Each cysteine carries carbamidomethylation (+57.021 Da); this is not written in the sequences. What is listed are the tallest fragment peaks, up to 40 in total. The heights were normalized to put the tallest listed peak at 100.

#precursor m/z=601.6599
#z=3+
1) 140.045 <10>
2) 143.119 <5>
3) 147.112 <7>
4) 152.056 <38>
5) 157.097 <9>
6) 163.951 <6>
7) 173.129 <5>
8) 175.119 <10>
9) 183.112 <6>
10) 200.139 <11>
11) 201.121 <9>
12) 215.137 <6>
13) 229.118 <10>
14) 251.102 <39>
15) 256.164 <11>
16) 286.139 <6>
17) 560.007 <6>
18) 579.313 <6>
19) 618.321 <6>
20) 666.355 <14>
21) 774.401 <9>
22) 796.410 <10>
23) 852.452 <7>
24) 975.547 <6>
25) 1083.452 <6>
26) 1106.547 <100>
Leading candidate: VGVELAKPDEVSYQIR
Match probability: 0.90
Elemental formula: C80H131N21O26 | Calculated mass: 1801.9574 Da | Matched intensity: 66% | Cleavages seen: 6 of 15 | From protein: Putative ATP-dependent RNA helicase rha-2 (rha-2, P34305) | Stretches of unproven order: E4-K7, P8-V11, S12-I15
Fragment matches:
157.097 b2
175.119 y1
200.139 int AK
201.121 int VE-CO
229.118 int VE
251.102 int SY
256.164 b3
286.139 int GVE
666.355 y5
774.401 y13++
852.452 y15++
1106.547 y9

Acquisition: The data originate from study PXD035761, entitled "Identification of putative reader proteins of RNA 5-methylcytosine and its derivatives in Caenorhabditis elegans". The sample derives from Caenorhabditis elegans. Experimental condition: material: whole worm lysate, RNA bait pulldown; time: gravid adult; medium: NGM plates with E. coli HB101. The peptides come from proteins digested with trypsin. Data were collected on Q Exactive. The software merged each recognised isotope cluster into one peak at charge 1.